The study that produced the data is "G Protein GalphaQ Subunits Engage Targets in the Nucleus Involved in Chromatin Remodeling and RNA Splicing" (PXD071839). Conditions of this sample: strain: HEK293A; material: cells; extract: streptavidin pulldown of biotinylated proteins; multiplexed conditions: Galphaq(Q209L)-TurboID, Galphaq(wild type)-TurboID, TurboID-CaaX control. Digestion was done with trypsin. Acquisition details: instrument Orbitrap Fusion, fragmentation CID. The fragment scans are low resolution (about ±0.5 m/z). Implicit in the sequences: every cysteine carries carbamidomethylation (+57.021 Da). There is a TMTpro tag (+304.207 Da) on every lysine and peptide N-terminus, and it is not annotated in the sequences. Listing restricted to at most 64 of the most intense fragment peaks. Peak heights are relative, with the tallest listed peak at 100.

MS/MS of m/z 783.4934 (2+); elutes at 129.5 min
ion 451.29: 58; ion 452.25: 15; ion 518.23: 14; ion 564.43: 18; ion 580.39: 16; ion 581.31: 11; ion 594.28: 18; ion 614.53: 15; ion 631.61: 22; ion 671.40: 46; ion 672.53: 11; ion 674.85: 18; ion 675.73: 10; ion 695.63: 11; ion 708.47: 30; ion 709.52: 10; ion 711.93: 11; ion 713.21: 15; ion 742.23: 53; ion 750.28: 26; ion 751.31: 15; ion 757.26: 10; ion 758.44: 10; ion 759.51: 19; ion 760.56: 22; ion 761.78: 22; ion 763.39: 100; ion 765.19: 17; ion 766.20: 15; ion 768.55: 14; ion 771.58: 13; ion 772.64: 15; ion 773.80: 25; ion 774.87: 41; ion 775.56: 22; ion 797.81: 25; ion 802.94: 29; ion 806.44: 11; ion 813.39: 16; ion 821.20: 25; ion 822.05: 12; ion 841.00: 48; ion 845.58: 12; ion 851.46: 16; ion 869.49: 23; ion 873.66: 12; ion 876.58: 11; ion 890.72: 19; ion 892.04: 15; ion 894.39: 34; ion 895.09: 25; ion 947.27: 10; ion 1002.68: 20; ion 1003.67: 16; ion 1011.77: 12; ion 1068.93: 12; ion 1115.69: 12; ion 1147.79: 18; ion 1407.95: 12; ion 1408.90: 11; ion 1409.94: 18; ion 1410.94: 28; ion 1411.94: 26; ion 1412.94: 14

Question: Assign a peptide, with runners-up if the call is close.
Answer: NVLELEIK, probability 0.99

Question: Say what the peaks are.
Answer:
  451.29 y_1
  564.43 y_2
  1147.79 y_7
  631.61 b_3
  760.56 b_4
  873.66 b_5
  1002.68 b_6
  1115.69 b_7
  614.53 b_3-NH3
  845.58 a_5
  774.87 p-H2O²⁺
  452.25 y_1 isotope
  1003.67 b_6 isotope

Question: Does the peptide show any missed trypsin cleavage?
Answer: Missed cleavages: none.

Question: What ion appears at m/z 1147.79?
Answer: m/z 1147.79 is due to y_7, that is, the last 7 residues (VLELEIK), charge 1+.

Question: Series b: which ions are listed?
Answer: b3, b4, b5, b6 and b7.